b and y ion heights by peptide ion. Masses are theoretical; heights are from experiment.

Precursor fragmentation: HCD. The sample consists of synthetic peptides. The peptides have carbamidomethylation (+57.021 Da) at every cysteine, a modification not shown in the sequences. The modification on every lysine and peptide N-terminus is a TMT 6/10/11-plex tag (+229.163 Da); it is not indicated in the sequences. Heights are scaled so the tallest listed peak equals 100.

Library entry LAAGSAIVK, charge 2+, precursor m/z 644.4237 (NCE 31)
• 343.254|95 b1
• 376.276|78 y1
• 414.291|70 b2
• 475.344|48 y2
• 485.328|60 b3
• 542.350|23 b4
• 588.428|31 y3
• 629.382|30 b5
• 659.465|29 y4
• 700.419|43 b6
• 746.497|27 y5
• 803.519|68 y6
• 813.503|53 b7
• 874.556|68 y7
• 912.572|47 b8
• 945.593|100 y8

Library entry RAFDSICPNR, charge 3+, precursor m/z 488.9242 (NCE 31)
• 175.119|16 y1
• 193.611|2 y3^2
• 193.639|3 b1^2
• 229.158|2 b2^2
• 273.626|4 y4^2
• 289.162|1 y2
• 302.692|3 b3^2
• 360.206|100 b4^2
• 386.215|24 y3
• 403.722|12 b5^2
• 460.264|12 b6^2
• 540.279|27 b7^2
• 546.245|28 y4
• 645.827|12 b9^2
• 659.329|7 y5
• 719.404|2 b4
• 746.361|48 y6
• 806.436|3 b5
• 861.388|3 y7
• 919.520|3 b6
• 1008.457|2 y8
• 1079.551|2 b7

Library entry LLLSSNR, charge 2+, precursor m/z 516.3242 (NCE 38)
• 175.119|100 y1
• 289.162|5 y2
• 343.254|73 b1
• 345.201|4 y6^2
• 376.194|6 y3
• 456.338|70 b2
• 463.226|22 y4
• 569.422|61 b3
• 576.310|31 y5
• 656.454|42 b4
• 689.394|61 y6
• 743.486|22 b5

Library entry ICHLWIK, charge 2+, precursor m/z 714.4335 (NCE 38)
• 343.254|54 b1
• 376.276|100 y1
• 463.295|2 y5^2
• 489.360|55 y2
• 503.285|54 b2
• 543.310|2 y6^2
• 640.344|81 b3
• 675.439|80 y3
• 753.428|61 b4
• 788.523|36 y4
• 925.582|15 y5
• 939.507|26 b5
• 1052.591|11 b6
• 1085.613|15 y6

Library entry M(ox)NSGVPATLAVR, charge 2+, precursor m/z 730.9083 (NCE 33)
• 175.119|100 y1
• 274.187|6 y2
• 345.224|8 y3
• 377.206|30 b1
• 458.309|9 y4
• 491.249|7 b2
• 559.356|3 y5
• 578.281|7 b3
• 635.302|11 b4
• 727.446|85 y7
• 734.370|74 b5
• 826.515|4 y8
• 883.536|24 y9
• 902.460|4 b7
• 970.568|16 y10
• 1003.508|7 b8
• 1084.611|36 y11
• 1116.592|3 b9
• 1187.629|7 b10
• 1286.698|6 b11

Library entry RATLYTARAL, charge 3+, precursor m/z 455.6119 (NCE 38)
• 132.102|23 y1
• 193.639|29 b1^2
• 203.139|12 y2
• 229.158|5 b2^2
• 279.682|19 b3^2
• 336.224|12 b4^2
• 359.240|7 y3
• 386.271|3 b1
• 417.755|34 b5^2
• 430.277|41 y4
• 468.279|42 b6^2
• 503.798|27 b7^2
• 531.325|100 y5
• 558.356|4 b3
• 671.440|5 b4
• 694.388|69 y6
• 807.472|13 y7
• 834.503|4 b5
• 908.520|7 y8
• 935.551|4 b6
• 979.557|5 y9
• 1006.588|2 b7

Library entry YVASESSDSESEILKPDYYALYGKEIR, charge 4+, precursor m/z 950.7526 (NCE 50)
• 175.119|51 y1
• 288.203|26 y2
• 393.234|100 b1
• 492.302|78 b2
• 502.284|5 y10^3
• 563.339|62 b3
• 650.371|37 b4
• 774.503|3 y4
• 779.414|42 b5
• 831.525|6 y5
• 866.446|18 b6
• 953.478|4 b7
• 994.588|8 y6
• 1068.505|23 b8
• 1107.672|6 y7
• 1178.709|6 y8
• 1284.579|4 b10
• 1341.773|5 y9
• 1504.836|8 y10
• 1716.916|3 y12

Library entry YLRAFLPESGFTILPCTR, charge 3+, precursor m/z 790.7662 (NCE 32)
• 175.119|23 y1
• 267.129|10 y4^2
• 276.167|8 y2
• 331.713|8 b3^2
• 393.234|6 b1
• 436.197|4 y3
• 440.766|16 b5^2
• 497.308|37 b6^2
• 506.318|5 b2
• 533.250|100 y4
• 545.834|10 b7^2
• 610.355|71 b8^2
• 646.334|54 y5
• 653.871|28 b9^2
• 662.419|3 b3
• 682.382|37 b10^2
• 689.345|25 y12^2
• 755.916|58 b11^2
• 759.418|44 y6
• 806.440|89 b12^2
• 860.466|47 y7
• 862.982|57 b13^2
• 880.524|7 b5
• 919.524|43 b14^2
• 989.533|6 y17^2
• 993.608|19 b6
• 1007.534|12 y8
• 1064.556|16 y9
• 1151.588|25 y10
• 1219.704|5 b8
• 1280.630|5 y11
• 1363.757|5 b10
• 1377.683|17 y12
• 1510.826|4 b11

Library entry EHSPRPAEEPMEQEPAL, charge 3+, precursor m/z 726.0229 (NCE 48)
• 132.102|29 y1
• 203.139|57 y2
• 248.639|5 b2^2
• 292.156|4 b3^2
• 300.192|100 y3
• 359.213|90 b1
• 418.732|16 b5^2
• 496.272|50 b2
• 502.777|7 b7^2
• 567.299|59 b8^2
• 583.304|57 b3
• 631.820|98 b9^2
• 680.357|75 b4
• 745.867|28 b11^2
• 797.383|8 y14^2
• 810.388|22 b12^2
• 836.458|4 b5
• 874.417|6 b13^2
• 1133.590|5 b8
• 1262.633|12 b9
• 1490.726|3 b11
• 1593.758|4 y14

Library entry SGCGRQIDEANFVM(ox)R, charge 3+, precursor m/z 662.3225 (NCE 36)
• 175.119|37 y1
• 317.202|5 b1
• 374.192|32 b5^2
• 438.221|5 b6^2
• 494.763|5 b7^2
• 534.254|11 b3
• 552.277|100 b8^2
• 591.276|11 b4
• 616.798|26 b9^2
• 652.317|21 b10^2
• 709.338|89 b11^2
• 782.872|53 b12^2
• 832.407|21 b13^2
• 875.435|5 b6
• 882.414|63 y7